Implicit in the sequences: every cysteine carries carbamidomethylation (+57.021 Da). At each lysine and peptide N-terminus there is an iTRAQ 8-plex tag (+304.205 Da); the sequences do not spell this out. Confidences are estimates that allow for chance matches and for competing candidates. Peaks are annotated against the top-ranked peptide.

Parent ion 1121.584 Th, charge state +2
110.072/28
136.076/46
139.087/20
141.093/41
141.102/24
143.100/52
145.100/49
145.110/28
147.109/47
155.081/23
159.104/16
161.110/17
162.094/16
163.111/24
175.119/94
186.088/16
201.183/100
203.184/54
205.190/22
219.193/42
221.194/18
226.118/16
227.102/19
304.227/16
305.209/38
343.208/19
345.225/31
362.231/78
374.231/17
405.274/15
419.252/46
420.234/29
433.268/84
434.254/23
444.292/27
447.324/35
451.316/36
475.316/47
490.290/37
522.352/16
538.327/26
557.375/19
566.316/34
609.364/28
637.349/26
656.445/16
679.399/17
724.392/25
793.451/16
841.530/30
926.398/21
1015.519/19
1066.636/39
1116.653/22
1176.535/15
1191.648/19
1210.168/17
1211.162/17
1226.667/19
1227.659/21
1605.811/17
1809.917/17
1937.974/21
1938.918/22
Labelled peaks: 136.076: imm. Y | 175.119: y1+ | 345.225: y3+ | 405.274: a1+ | 433.268: b1+ | 444.292: y4+ | 490.290: b2+ | 557.375: y5+ | 609.364: a3+ | 656.445: y6+ | 724.392: b4+ | 841.530: y8+ | 1066.636: y10+ | 1176.535: b7+ | 1226.667: y11+ | 1605.811: y14+ | 1809.917: y16+
Sequence: QGFSYQ[Deamidated]CPQGQVIVAVR (prob. 75%) or QGFSYQCPQGQVIVAVR via the M+1 peak (prob. 25%)
The 1 Da shift has two readings: isotope or deamidation.
Measured neutral mass: 2241.153 Da

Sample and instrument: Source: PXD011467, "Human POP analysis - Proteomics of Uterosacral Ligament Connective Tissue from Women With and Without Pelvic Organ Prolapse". Biological source: Homo sapiens. The sample: material: uterosacral ligament connective tissue. Proteolysis: trypsin. Instrument | Q Exactive.